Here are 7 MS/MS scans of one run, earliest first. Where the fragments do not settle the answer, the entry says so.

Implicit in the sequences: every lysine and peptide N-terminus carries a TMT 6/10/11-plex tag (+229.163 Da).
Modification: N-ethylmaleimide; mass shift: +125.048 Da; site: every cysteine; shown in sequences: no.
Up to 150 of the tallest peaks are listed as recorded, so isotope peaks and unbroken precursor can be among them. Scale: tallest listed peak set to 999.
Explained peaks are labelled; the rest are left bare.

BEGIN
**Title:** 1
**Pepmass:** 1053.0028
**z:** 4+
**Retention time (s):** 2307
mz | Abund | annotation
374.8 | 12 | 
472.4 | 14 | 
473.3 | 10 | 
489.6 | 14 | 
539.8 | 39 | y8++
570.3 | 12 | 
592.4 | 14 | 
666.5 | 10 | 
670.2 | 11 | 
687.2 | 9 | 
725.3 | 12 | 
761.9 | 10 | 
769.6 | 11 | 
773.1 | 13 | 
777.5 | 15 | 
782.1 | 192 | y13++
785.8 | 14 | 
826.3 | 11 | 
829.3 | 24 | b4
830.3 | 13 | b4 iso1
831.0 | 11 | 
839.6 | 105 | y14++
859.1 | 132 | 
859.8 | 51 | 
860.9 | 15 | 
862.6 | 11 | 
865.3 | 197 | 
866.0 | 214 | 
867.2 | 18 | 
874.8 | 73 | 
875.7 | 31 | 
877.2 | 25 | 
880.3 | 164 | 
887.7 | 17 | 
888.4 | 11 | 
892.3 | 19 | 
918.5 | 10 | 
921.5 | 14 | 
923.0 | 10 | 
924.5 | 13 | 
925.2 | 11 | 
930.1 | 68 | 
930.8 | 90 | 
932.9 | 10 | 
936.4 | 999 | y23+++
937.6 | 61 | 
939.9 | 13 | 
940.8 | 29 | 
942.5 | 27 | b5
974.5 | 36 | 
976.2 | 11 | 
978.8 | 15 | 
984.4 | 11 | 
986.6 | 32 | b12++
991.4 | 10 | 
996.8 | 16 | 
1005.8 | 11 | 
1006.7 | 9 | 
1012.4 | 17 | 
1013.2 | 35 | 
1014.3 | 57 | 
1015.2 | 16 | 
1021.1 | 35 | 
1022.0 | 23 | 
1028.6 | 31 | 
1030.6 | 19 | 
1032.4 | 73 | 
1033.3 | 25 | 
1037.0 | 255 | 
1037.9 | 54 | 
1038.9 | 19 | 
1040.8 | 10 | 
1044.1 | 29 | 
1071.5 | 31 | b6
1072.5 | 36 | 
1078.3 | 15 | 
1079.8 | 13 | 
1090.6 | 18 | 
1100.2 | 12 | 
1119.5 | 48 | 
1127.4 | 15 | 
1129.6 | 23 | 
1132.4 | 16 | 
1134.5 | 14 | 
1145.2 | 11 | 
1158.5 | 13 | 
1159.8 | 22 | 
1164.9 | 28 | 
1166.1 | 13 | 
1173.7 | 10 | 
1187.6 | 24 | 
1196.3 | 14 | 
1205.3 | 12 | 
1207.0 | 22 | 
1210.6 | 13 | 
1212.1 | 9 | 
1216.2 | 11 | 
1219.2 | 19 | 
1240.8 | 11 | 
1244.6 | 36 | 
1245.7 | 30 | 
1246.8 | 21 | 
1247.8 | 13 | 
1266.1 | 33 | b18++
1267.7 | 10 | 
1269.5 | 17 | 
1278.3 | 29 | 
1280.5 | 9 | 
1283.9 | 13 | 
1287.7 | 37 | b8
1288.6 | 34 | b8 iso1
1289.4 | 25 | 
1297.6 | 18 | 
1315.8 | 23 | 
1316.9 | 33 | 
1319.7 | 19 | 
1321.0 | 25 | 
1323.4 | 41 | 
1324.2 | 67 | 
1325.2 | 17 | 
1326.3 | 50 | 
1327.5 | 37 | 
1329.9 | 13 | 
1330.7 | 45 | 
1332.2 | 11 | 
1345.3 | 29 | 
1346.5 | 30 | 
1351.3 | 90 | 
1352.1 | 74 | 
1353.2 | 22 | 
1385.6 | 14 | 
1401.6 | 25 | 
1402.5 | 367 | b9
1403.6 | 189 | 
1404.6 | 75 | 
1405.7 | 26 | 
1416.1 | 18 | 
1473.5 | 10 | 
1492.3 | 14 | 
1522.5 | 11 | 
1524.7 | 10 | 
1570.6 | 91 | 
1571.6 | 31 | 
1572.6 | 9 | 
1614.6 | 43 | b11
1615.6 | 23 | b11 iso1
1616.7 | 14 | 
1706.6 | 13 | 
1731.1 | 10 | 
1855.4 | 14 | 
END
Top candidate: LECELESEDPDKGGNESDDLANGETGGDRSEK via the M+1 peak 98%
Calculated monoisotopic mass: 4206.9591 Da
Taxon: Mus musculus

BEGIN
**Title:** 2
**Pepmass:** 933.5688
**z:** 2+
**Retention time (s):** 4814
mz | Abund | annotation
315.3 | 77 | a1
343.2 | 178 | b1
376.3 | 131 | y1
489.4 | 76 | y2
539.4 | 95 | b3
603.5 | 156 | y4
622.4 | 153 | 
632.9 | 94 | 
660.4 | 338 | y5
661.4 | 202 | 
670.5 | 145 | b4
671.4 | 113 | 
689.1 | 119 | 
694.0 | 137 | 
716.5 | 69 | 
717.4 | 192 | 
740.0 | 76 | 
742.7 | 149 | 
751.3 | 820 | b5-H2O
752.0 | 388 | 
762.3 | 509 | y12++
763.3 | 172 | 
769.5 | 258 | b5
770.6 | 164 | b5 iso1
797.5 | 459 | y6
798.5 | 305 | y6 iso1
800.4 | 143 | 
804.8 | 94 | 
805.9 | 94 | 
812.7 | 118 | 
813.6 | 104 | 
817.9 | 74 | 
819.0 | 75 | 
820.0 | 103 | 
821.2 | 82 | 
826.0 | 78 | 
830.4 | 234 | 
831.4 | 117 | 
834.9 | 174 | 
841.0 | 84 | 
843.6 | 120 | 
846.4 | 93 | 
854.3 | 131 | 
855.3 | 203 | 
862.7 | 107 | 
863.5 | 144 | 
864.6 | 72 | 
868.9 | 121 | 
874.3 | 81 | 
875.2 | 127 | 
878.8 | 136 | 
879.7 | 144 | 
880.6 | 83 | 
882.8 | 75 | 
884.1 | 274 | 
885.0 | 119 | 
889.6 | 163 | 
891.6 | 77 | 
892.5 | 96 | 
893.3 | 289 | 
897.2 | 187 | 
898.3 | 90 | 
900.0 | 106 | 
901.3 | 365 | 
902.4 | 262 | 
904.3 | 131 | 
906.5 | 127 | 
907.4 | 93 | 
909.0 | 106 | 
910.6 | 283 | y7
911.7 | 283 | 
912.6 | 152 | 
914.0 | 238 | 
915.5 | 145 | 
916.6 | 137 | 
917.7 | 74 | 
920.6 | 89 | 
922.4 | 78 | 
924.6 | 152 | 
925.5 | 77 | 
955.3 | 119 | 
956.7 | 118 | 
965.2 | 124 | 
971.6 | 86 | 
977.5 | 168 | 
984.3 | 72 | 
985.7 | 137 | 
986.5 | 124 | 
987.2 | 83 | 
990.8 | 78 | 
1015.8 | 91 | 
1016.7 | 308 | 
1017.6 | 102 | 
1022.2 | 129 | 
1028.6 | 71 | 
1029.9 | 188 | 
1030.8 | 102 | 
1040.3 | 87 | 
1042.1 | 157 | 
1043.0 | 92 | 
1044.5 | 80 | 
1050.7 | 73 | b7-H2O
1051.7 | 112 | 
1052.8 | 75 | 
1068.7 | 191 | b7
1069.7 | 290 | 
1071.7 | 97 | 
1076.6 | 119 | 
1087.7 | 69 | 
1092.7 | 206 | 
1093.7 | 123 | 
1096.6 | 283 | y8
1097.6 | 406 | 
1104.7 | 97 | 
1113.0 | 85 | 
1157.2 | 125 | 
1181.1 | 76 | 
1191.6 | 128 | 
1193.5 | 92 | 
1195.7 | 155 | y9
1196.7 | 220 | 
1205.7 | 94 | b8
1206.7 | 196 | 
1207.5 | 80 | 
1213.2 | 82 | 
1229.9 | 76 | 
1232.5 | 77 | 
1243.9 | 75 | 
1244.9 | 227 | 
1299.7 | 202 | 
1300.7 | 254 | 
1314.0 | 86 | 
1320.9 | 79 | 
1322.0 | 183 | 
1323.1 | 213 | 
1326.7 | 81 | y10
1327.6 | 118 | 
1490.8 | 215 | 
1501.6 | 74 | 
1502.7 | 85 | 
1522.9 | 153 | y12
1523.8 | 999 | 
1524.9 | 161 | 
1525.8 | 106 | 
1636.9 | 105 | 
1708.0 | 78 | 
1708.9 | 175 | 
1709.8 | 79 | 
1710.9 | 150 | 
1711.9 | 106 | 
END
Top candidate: LPVMVWIHGGGLK via the M+1 peak 99%
Calculated monoisotopic mass: 1864.1163 Da
Taxon: Mus musculus

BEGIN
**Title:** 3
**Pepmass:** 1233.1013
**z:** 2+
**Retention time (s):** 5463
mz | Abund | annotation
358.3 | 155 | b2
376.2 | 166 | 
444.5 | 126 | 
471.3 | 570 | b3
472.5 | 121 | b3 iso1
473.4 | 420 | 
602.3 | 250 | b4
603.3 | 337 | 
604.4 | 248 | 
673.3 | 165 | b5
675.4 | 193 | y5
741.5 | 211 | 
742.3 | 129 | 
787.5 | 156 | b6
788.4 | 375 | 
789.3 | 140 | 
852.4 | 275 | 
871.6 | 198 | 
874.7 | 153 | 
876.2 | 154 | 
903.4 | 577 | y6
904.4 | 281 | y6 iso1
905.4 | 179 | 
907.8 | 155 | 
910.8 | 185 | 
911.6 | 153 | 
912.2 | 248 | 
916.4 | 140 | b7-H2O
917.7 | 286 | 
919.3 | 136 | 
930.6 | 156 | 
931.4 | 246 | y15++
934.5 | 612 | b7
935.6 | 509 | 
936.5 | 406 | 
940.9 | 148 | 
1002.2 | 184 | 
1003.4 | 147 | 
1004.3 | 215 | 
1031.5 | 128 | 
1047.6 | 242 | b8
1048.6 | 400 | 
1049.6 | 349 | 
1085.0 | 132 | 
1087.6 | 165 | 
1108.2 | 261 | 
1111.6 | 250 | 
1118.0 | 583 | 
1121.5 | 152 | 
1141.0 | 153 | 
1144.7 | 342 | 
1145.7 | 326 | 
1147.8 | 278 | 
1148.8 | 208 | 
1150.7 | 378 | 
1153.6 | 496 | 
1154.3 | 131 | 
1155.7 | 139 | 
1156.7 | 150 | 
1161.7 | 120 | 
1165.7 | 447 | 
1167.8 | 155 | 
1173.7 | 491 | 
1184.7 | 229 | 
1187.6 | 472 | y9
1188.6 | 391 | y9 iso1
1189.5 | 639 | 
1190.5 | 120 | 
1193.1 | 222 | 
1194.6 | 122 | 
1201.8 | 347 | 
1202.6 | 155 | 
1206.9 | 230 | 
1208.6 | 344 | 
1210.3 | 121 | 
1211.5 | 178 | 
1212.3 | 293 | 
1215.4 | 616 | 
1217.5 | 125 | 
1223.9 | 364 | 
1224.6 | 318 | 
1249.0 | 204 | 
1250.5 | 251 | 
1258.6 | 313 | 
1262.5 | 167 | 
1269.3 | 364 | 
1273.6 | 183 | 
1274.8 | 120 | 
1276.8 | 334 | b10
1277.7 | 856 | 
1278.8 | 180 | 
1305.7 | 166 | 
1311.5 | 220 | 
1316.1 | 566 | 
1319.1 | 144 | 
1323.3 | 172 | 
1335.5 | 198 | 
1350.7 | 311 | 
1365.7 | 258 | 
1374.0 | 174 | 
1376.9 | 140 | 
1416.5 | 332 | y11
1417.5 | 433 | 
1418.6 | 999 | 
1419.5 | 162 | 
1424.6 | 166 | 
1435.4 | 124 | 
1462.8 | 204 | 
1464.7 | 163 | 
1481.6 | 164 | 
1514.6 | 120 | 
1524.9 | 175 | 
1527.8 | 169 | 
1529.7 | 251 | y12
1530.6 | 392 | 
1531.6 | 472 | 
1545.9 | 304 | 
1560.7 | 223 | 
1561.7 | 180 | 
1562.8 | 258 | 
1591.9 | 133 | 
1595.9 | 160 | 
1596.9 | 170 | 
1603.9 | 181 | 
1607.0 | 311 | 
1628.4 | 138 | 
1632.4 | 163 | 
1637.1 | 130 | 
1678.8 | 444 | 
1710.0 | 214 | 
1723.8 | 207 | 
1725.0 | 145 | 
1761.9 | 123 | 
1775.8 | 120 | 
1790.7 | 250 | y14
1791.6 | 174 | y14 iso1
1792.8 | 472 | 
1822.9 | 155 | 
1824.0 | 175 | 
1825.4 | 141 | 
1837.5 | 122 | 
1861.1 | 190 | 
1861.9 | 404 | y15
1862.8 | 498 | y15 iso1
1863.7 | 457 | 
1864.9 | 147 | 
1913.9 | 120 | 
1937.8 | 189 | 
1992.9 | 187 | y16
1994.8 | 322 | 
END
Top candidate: GALMANFLTQGQVCCNGTR via the M+2 peak 98%
Calculated monoisotopic mass: 2462.1708 Da
Taxon: Mus musculus

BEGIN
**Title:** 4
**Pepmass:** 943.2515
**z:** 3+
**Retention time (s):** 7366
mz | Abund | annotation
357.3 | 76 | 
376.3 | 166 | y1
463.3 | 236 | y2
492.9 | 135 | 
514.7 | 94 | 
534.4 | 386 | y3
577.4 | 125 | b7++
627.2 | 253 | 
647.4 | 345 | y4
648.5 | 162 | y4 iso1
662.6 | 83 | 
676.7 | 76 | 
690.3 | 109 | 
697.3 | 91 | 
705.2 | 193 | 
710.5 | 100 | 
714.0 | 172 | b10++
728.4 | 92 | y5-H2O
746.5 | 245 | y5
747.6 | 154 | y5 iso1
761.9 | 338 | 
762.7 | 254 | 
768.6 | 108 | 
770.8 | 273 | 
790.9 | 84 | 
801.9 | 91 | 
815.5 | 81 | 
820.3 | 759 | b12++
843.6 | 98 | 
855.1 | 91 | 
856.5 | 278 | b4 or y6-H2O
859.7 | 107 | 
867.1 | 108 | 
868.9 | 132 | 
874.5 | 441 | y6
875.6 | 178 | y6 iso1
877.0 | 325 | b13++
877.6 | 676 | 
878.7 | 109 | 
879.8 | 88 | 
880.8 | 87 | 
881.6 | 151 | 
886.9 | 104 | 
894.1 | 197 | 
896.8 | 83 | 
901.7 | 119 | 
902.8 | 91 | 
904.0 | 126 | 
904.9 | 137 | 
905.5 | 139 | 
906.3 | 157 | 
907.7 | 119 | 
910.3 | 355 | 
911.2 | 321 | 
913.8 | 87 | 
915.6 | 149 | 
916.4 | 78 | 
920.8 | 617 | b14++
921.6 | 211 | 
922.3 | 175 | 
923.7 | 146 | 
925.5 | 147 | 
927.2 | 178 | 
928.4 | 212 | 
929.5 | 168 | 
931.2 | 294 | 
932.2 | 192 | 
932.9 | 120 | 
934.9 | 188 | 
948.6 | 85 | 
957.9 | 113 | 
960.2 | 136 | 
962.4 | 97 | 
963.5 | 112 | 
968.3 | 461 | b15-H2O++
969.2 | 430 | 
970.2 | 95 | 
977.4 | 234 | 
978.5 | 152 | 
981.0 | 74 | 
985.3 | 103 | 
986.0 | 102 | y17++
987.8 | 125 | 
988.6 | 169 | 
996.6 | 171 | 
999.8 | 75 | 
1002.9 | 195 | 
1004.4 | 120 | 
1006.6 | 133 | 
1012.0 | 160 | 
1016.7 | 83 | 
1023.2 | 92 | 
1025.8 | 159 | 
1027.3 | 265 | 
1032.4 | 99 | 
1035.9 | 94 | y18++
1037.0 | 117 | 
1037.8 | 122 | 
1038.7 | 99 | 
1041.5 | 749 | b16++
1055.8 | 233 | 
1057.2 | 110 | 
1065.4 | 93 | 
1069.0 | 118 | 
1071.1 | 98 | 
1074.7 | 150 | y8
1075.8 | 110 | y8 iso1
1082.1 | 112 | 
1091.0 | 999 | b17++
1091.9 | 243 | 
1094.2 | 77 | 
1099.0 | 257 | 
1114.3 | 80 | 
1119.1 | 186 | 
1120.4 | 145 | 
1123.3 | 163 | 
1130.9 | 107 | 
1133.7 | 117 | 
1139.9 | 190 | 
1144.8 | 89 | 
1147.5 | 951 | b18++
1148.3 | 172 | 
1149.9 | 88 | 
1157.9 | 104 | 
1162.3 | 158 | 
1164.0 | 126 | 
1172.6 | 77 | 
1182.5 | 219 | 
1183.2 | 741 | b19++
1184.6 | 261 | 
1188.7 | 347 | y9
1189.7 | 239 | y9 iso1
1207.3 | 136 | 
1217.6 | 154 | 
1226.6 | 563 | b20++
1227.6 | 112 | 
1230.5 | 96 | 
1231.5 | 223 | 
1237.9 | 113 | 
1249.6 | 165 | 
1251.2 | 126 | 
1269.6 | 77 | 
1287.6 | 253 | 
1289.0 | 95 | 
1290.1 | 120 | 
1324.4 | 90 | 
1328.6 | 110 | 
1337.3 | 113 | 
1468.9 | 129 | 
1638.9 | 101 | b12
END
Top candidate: VAKVEPAVSSIVNSIQVLASK via the M+1 peak 70%; else VAKVEPAVSSIVN(+0.98)SIQVLASK 25%; else VAKVEPAVSSIVNSIQ(+0.98)VLASK 5%
Deamidation and a 13C precursor both add about 1 Da.
Taxon: Mus musculus

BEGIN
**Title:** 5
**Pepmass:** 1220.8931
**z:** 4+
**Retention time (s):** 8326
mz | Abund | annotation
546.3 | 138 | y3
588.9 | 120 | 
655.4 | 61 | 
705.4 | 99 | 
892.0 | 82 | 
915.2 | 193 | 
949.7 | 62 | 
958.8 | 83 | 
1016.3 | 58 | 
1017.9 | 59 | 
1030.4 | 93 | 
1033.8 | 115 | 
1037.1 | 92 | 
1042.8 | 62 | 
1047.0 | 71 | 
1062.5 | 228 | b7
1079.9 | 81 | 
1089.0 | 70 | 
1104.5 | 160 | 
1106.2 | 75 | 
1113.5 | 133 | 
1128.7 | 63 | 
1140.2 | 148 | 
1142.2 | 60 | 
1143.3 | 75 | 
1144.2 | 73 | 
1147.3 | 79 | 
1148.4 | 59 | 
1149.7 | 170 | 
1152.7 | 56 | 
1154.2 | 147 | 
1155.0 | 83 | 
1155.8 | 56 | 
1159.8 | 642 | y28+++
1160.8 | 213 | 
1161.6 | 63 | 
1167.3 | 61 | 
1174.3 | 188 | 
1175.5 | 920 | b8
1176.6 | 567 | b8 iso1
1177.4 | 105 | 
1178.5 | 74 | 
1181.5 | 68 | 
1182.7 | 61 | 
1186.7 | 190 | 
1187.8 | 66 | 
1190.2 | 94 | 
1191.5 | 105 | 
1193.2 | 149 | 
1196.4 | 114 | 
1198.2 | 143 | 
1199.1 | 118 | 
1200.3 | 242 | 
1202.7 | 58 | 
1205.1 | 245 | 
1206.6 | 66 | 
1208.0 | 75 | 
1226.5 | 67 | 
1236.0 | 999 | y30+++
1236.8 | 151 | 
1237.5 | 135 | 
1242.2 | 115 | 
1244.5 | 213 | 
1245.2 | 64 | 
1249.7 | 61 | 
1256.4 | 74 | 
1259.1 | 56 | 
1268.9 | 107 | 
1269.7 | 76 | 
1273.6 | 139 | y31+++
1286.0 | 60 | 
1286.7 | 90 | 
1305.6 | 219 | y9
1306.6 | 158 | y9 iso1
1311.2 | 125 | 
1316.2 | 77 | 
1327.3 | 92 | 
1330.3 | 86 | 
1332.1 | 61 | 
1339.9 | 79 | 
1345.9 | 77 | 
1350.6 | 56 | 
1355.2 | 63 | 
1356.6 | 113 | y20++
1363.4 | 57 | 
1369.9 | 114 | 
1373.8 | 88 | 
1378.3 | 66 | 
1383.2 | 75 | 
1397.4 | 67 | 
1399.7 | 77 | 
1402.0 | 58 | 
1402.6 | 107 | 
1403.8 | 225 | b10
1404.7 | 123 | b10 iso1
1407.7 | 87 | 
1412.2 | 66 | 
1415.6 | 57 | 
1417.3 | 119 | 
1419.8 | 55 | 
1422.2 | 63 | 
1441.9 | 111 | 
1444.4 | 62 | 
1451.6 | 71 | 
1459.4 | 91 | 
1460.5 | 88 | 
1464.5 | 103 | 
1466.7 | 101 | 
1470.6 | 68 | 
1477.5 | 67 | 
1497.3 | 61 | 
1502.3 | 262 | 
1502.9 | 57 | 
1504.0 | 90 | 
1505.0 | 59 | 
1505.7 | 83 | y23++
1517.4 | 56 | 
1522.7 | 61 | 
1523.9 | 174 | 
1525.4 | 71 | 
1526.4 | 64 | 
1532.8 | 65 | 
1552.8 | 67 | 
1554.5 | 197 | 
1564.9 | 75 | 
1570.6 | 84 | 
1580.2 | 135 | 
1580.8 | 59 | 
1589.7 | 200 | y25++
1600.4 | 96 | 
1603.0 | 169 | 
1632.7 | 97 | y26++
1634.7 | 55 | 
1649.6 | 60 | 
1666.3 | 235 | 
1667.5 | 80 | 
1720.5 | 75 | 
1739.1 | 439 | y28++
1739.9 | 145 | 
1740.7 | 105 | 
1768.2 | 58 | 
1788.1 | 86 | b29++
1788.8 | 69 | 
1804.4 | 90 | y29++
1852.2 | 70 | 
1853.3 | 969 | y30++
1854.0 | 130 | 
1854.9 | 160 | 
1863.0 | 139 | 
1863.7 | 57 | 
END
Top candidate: ELENAEFIPMPDSPAPLSAAFSQSEKDTLPYEELQGLK via the M+1 peak 80%

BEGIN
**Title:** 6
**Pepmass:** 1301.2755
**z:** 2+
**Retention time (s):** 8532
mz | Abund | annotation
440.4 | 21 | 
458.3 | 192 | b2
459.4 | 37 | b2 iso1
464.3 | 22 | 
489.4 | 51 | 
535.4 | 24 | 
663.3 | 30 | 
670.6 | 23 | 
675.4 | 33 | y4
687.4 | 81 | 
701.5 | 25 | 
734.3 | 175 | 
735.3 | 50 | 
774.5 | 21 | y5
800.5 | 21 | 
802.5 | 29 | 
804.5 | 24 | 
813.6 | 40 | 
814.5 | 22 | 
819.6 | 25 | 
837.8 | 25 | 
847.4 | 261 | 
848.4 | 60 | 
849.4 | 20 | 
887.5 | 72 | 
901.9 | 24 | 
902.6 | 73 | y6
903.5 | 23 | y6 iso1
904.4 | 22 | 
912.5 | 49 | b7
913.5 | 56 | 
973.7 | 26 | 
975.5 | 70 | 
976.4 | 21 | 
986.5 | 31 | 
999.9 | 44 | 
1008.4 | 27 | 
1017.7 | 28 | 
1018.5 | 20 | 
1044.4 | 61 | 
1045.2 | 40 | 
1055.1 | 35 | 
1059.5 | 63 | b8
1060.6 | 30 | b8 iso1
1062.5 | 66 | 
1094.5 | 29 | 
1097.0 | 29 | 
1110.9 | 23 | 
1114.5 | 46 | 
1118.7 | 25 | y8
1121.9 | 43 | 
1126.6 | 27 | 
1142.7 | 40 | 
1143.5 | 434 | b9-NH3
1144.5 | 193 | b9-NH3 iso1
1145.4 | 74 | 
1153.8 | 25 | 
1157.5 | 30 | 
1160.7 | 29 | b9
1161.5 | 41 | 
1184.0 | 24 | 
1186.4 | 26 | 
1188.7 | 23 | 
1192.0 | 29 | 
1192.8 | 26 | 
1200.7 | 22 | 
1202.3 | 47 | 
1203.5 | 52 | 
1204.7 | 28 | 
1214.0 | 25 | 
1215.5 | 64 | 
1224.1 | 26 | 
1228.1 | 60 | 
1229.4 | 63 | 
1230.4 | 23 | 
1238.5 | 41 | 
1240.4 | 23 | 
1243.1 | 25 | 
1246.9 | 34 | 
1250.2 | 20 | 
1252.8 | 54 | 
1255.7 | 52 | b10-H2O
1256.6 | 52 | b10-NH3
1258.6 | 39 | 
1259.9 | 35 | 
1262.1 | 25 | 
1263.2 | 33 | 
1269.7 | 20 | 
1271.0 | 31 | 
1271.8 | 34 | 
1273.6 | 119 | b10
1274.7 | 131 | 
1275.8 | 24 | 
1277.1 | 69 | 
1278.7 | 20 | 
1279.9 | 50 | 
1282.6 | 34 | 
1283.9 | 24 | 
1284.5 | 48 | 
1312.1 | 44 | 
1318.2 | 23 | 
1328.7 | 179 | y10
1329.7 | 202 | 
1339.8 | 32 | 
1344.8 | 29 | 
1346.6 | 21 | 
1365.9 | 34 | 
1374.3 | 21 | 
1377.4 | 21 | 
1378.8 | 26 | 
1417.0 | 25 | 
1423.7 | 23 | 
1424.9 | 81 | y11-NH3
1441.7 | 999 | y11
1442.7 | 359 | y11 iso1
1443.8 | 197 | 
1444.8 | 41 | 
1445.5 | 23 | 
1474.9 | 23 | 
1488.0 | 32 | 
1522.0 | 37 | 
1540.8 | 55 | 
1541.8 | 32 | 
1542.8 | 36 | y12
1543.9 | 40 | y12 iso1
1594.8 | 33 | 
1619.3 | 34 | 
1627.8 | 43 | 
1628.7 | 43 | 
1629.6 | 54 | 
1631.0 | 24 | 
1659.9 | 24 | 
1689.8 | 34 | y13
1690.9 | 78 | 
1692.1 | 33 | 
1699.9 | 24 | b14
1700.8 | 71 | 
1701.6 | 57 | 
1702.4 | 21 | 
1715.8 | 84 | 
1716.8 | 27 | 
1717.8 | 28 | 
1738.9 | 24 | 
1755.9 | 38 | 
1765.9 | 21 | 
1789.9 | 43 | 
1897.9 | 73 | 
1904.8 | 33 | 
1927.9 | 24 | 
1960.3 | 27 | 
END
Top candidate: LN(+0.98)GQGLVFTLPLTDQVSVIK 95%
Calculated monoisotopic mass: 2600.5195 Da
Taxon: Mus musculus

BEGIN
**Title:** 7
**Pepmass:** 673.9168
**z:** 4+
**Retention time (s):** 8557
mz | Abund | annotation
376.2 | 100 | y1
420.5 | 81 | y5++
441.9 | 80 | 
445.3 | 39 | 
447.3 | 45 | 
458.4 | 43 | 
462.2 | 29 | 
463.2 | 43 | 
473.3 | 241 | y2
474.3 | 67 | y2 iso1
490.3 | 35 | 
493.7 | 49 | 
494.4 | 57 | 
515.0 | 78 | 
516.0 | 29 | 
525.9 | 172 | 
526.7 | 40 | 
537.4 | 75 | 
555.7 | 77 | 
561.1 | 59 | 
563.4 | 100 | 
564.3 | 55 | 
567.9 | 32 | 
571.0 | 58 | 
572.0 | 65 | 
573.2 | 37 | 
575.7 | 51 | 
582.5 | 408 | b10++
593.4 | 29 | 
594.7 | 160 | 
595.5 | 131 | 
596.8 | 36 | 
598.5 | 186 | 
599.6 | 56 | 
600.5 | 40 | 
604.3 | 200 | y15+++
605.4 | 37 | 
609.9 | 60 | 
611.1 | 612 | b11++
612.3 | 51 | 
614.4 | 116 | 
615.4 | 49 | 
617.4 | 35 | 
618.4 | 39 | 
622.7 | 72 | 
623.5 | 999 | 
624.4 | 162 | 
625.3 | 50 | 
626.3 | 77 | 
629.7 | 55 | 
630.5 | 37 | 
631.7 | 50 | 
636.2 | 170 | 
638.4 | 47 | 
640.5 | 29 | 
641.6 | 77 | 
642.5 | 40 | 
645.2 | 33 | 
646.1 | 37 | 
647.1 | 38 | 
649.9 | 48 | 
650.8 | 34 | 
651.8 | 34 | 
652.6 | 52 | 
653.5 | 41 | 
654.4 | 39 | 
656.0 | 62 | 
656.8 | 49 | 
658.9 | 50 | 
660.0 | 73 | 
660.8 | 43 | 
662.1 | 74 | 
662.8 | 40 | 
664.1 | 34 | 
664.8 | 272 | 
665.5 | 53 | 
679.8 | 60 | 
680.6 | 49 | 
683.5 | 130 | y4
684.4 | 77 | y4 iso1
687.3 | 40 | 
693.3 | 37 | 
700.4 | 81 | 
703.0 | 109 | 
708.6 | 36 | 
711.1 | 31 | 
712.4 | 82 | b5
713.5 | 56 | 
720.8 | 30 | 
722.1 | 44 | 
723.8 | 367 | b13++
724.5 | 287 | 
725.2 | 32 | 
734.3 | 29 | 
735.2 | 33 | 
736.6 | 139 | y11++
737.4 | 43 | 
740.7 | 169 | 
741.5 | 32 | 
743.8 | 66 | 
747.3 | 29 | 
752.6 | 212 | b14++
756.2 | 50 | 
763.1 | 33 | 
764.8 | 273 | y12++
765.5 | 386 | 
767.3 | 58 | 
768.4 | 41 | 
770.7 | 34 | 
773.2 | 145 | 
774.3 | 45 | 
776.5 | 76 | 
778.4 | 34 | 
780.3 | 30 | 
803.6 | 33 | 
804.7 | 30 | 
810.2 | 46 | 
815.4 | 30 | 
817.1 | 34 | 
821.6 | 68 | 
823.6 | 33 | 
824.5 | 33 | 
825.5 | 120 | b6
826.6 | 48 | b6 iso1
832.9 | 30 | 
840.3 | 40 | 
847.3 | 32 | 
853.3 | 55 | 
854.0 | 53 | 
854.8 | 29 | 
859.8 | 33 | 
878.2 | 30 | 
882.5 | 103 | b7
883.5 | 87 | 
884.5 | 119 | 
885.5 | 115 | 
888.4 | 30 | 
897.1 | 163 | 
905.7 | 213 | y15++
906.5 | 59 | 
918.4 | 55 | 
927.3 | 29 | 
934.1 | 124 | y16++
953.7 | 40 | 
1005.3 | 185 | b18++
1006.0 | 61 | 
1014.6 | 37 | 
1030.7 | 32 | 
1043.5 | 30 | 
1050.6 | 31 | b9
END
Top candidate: QLGLALGPALGLLGDSFRPLPK via the M+1 peak 99%
Calculated monoisotopic mass: 2690.6253 Da
Taxon: Mus musculus

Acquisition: The analysed material came from Mus musculus. Digestion of the proteins employed trypsin. MS2 spectra: CID, acquired on LTQ Orbitrap Velos. Low-resolution MS/MS; allow 0.5 m/z on fragment masses.